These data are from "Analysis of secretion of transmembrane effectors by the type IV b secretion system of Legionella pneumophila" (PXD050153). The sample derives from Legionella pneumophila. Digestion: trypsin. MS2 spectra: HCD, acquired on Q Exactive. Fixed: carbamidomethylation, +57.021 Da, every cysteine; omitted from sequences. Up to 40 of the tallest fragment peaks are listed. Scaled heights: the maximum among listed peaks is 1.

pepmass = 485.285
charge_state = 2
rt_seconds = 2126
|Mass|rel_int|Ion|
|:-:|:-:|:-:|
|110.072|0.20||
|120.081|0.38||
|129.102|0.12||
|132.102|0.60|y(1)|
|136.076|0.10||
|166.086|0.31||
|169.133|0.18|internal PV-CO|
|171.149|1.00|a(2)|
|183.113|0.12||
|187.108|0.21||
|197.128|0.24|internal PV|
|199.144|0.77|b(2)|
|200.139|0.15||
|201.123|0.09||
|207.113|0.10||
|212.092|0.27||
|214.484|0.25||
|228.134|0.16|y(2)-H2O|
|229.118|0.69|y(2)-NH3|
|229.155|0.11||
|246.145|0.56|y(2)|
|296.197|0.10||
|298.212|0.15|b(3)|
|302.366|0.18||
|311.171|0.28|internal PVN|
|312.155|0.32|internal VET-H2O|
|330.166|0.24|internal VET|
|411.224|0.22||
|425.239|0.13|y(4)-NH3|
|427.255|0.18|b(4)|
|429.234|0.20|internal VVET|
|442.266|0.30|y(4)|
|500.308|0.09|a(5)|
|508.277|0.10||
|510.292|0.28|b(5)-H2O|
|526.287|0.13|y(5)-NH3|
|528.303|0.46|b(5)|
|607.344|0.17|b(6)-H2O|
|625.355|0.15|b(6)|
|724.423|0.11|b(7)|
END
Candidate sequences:
* VVVETPVNL (99%)
Mods: none
Monoisotopic mass: 968.5542 Da
Matched intensity: 71%
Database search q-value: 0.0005
Protein: Chaperone protein DnaJ (dnaJ, P50025)
Species: Legionella pneumophila
Measured neutral mass: 968.555 Da
Order not shown by the fragments: none